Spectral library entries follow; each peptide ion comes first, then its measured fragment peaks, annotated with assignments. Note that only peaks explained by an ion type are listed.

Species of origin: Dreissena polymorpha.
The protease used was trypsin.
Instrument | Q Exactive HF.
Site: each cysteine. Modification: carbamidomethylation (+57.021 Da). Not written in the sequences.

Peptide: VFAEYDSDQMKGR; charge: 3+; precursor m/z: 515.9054
120.081	100	Imm-F
136.076	30	Imm-Y
158.092	2	y1-17
173.092	26	internal AE-28
175.119	13	y1
191.118	12	internal FA-28
201.087	20	internal AE
203.067	2	internal DS
219.114	10	internal FA
219.149	49	a2
232.141	17	y2
247.144	18	b2
251.102	4	internal YD-28
279.097	9	internal YD
301.659	4	y5-17^2
318.181	2	b3
348.156	4	internal FAE
360.236	12	y3
402.193	2	y7-18^2
411.200	16	y7^2
468.715	10	y8^2
491.277	11	y4
550.246	15	y9^2
602.307	6	y5-17
605.764	8	y10-18^2
606.258	2	y10-17^2
614.766	4	y10^2
619.334	17	y5
650.284	7	y11^2
723.817	2	y12^2
734.362	9	y6
821.395	30	y7
919.394	2	y8-17
936.421	30	y8
1099.485	24	y9
1228.526	4	y10
Reliability: 99%

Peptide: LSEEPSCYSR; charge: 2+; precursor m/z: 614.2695
86.097	45	Imm-L/I
102.055	18	Imm-E
112.087	2	Imm-R-17
136.076	4	Imm-Y
157.096	1	internal PS-28
173.128	20	a2
175.119	9	y1
183.113	19	b2-18
185.091	2	internal PS
189.087	9	internal SE-28
199.071	8	internal SE-18
201.123	13	b2
217.082	17	internal SE
231.097	5	internal EE-28
241.081	7	internal EE-18
259.092	9	internal EE
262.152	6	y2
312.155	18	b3-18
327.112	3	internal PSC-18
330.166	3	b3
345.121	3	internal PSC
346.123	10	internal SEE
385.167	16	y6^2
425.215	7	y3
441.198	1	b4-18
508.187	2	internal PSCY
585.246	7	y4
672.276	13	y5
751.323	5	y6-18
752.304	7	y6-17
769.329	100	y6
880.360	5	y7-18
898.370	19	y7
1009.404	4	y8-18
1027.415	17	y8
1096.435	2	y9-18
1114.447	16	y9
Reliability: 99%

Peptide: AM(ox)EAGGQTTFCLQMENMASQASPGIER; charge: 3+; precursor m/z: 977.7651
216.098	7	internal SQ
219.081	14	b2
242.150	5	internal LQ
244.093	5	internal EN
246.091	5	internal NM
246.126	4	internal CL-28
261.090	6	internal ME
274.122	4	internal CL
277.085	6	internal M(ox)E
284.125	5	b3-64
287.136	7	y2-17
304.162	14	y2
308.105	4	internal FC
348.122	19	b3
375.133	12	internal MEN
402.181	9	internal CLQ
419.159	11	b4
474.271	8	y4
476.183	5	b5
554.295	10	y5-17
571.320	100	y5
597.263	5	b7-64
640.337	4	y6-18
641.334	6	y6-17
643.253	4	b7-18
658.353	60	y6
661.260	11	b7
729.391	44	y7
762.307	6	b8
840.422	6	y8-17
845.349	6	b9-18
857.449	23	y8
863.352	9	b9
926.468	4	y9-18
927.457	4	y9-17
944.480	67	y9
992.404	7	b10-18
997.498	4	y10-18
998.482	4	y10-17
1010.423	7	b10
1015.519	58	y10
1146.559	16	y11
1152.456	4	b11-18
1170.458	5	b11
1243.583	5	y12-17
1260.599	24	y12
1283.546	5	b12
1372.616	5	y13-17
1389.647	15	y13
1411.590	6	b13
1520.685	14	y14
Reliability: 99%

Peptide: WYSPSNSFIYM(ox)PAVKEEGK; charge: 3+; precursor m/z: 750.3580
159.092	56	Imm-W
204.134	21	y2
268.165	9	internal PAV
281.124	9	internal PSN-18
299.133	16	internal PSN
315.165	9	y3-18
322.155	90	a2
333.174	9	y3
350.150	24	b2
386.166	10	internal SPSN
396.262	5	internal PAVK
437.179	15	b3
444.210	5	y4-18
462.219	18	y4
486.258	9	internal VKEE
533.235	13	internal PSNSF
590.315	35	y5
654.342	14	internal PAVKEE
689.382	17	y6
760.421	9	y7
805.310	5	b7-17
857.472	100	y8
940.506	16	y9-64
1004.505	12	y9
1103.575	32	y10-64
1167.566	23	y10
1216.653	15	y11-64
1280.646	12	y11
Reliability: 99%